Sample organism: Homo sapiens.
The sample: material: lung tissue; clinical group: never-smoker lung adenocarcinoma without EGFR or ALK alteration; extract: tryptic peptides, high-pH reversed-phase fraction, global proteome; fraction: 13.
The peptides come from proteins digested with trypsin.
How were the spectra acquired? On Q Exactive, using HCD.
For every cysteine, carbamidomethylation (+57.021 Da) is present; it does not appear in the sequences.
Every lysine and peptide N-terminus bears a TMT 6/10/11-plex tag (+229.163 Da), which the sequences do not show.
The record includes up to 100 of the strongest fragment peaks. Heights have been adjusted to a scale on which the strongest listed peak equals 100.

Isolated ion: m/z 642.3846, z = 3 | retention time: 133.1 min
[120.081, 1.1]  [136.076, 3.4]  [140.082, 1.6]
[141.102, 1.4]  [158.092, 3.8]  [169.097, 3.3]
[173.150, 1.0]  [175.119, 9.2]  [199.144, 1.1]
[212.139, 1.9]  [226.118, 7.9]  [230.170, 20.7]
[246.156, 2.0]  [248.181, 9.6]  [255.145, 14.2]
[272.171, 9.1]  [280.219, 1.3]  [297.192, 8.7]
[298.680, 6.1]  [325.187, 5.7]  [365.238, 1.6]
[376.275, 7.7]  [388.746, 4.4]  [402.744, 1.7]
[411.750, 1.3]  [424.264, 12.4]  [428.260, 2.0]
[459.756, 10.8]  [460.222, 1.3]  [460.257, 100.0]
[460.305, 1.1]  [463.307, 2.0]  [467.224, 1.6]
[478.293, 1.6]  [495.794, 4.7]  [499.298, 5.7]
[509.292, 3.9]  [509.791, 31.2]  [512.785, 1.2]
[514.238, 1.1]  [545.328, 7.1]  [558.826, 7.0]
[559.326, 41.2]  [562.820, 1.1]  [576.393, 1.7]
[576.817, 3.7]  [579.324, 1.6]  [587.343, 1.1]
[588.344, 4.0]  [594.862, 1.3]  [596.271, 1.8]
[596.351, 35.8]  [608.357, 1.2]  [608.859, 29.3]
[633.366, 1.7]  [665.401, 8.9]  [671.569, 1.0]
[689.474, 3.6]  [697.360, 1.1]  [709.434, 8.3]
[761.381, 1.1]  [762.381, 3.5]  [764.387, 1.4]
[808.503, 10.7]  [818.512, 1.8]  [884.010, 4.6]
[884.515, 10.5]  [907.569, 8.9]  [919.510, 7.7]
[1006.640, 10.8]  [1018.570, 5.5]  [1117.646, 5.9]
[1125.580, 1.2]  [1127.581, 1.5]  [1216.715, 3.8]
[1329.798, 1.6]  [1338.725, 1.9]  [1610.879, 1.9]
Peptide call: KGCDVVVIPAGVPR
Estimated confidence: secure, 99%
Runners-up: n/a
Modifications: only the fixed ones; Theoretical neutral mass: 1924.1334 Da; Matched intensity: 73%; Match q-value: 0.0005; Organism: Homo sapiens; Specificity: one end was not made by the enzyme
Peak annotations:
141.102 int PA-CO
158.092 y1-NH3
169.097 int PA
175.119 y1
199.144 int VV
226.118 int PAG
230.170 whole tag
255.145 y2-NH3
272.171 y2
298.680 y6++
325.187 int PAGV
402.744 b3++
428.260 y4
460.257 b4++
499.298 y5
509.791 b5++
559.326 b6++
579.324 y6-NH3
596.351 y6
608.859 b7++
665.401 b8++
709.434 y7
808.503 y8
907.569 y9
919.510 b4
1006.640 y10
1018.570 b5
1117.646 b6
1216.715 b7
1329.798 b8
1338.725 y13